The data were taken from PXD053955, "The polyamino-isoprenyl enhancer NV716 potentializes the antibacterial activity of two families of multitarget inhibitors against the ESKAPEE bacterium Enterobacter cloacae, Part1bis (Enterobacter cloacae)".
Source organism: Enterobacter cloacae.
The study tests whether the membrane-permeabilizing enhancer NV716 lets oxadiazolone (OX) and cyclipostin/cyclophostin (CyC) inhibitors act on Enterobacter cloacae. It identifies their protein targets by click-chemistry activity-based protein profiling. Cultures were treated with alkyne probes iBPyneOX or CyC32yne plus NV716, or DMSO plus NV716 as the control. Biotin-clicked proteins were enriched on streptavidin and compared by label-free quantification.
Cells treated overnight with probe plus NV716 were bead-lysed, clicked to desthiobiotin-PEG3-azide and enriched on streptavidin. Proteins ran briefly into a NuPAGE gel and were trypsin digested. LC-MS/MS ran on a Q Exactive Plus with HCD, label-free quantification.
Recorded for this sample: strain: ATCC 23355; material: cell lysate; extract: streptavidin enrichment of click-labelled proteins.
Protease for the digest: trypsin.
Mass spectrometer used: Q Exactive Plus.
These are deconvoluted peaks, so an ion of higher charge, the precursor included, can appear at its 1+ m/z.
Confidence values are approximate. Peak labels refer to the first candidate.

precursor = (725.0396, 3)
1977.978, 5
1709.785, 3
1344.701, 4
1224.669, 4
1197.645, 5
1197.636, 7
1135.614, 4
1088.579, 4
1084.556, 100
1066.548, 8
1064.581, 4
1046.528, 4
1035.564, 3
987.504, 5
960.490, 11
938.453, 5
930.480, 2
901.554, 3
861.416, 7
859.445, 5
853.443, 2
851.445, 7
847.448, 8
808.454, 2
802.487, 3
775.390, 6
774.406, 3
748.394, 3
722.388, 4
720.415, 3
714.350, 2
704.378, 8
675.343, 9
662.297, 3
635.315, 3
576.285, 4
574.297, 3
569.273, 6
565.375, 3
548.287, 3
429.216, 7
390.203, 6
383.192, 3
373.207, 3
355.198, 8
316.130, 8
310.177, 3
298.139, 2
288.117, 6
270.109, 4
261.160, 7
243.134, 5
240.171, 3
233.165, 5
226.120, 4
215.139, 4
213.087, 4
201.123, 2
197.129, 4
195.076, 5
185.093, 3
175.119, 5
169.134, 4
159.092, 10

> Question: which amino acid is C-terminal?
Lysine, K.

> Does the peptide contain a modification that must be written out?
No modifications to list.

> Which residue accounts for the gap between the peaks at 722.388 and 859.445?
The separation is 137.057, consistent with histidine (H) at residue mass 137.059.

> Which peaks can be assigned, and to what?
310.177 = y2 +YK | 722.388 = y6 | 859.445 = y7 +H | 930.480 = y8 +A | 987.504 = y9 +G | 1084.556 = y10 +P | 1197.636 = y11 +I | 1344.701 = y12 +F | 288.117 = b3 +ETG | 213.087 = b2-H2O | 270.109 = b3-H2O | 383.192 = b4-H2O | 569.273 = b5-H2O | 215.139 = int. EL-CO | 226.120 = int. PGA | 233.165 = int. LF-CO | 243.134 = int. EL | 261.160 = int. LF | 316.130 = int. WE | 390.203 = int. ELF | 429.216 = int. IWE | 576.285 = int. WELF | 159.092 = imm. W

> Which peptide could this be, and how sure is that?
1) ETGIWELFIPGAHNGQLYK - 0.99

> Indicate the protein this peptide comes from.
1,4-alpha-glucan branching enzyme (glgB_1, A0A377LTL4), residues 50 to 68 (other genes whose proteins hold it: 1).

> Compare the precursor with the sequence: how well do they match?
Error in ppm: -1.6 (calculated m/z 725.0407).